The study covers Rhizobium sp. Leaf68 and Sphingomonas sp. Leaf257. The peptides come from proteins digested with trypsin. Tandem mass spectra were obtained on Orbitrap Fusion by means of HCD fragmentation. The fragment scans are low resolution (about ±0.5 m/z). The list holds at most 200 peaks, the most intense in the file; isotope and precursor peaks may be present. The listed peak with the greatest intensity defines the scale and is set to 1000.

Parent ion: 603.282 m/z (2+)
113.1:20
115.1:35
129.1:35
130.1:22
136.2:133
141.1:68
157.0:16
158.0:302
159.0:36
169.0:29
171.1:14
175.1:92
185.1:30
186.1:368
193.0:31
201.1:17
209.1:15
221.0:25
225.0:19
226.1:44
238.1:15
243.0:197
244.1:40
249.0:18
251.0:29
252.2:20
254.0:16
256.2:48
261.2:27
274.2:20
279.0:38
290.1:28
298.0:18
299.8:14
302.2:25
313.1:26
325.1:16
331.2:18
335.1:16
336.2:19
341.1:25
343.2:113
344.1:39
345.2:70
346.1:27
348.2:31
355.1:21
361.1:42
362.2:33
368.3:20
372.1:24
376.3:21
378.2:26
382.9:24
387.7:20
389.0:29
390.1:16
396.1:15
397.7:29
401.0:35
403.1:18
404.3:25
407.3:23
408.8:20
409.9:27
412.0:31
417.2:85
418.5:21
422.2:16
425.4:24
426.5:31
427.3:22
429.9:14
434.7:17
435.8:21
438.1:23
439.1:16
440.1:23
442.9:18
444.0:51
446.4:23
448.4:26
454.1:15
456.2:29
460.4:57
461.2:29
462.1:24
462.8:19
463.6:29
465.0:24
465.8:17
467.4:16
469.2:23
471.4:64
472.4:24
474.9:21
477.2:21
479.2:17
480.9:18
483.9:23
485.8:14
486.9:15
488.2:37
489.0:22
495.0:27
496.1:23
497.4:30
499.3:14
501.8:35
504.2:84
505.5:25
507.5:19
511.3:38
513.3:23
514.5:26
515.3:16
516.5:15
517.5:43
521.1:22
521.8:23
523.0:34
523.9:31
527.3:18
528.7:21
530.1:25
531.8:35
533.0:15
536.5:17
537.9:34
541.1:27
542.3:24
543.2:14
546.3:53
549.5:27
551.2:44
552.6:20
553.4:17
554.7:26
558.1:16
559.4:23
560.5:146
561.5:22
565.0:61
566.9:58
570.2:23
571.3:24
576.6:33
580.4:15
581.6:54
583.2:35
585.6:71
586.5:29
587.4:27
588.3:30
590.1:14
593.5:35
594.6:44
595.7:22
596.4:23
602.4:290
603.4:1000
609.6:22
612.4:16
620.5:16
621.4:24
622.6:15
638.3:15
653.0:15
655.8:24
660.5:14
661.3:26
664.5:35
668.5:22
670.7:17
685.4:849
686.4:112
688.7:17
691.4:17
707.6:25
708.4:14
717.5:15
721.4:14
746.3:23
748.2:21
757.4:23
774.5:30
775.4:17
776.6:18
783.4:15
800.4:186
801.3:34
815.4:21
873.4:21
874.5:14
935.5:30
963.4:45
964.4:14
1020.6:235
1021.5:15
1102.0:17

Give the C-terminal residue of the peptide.
Arginine, written R.

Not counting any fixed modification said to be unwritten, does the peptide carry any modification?
Nope.

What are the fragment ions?
- y(1)+ +R, 175.1
- y(2)+ +V, 274.2
- y(3)+ +A, 345.2
- y(5)+ +QD, 588.3
- y(6)+ +P, 685.4
- y(6)++, 343.2
- y(7)+ +D, 800.4
- y(9)+ +GY, 1020.6
- b(2)+ +NA, 186.1
- b(3)+ +G, 243.0
- b(7)+, 746.3
- b(3)-NH3+, 226.1
- b(5)-NH3+, 504.2
- a(2)+, 158.0
- a(4)+, 378.2
- imm. Y, 136.2
- y(6)+ isotope, 686.4
- y(7)+ isotope, 801.3
- y(9)+ isotope, 1021.5

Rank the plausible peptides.
#1 NAGYDPQDAVR	0.99